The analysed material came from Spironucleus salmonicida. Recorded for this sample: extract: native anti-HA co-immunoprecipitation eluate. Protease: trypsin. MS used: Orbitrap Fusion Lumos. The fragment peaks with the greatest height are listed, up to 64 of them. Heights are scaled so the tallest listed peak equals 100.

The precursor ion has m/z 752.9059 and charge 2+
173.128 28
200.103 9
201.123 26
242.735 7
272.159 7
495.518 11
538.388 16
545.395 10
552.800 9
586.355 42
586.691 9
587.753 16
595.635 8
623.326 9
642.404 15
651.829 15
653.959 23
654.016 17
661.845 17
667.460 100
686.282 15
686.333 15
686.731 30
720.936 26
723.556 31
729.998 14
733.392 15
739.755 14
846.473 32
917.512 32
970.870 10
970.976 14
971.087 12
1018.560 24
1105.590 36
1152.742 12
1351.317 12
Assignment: SIAQSTAIM(+15.99)PTLQK
Match probability: 99%
Chemical formula: C64H113N17O22S
Monoisotopic mass: 1503.7967 Da
Precursor mass error: +0.4 ppm
Share of listed intensity explained: 33%
Backbone bonds with an ion: 8 of 13
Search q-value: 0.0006
From protein: Uncharacterized protein (SS50377_15494, V6LL83)
Location: 527-540
Precursor neutral mass: 1503.797 Da
Order not fixed by the main ion series: S1-I2, P10-K14
Peak assignments: 586.355 -> y5, 1105.590 -> y10, 846.473 -> y7, 917.512 -> y8, 173.128 -> a2, 201.123 -> b2, 1018.560 -> y9, 733.392 -> y6, 272.159 -> b3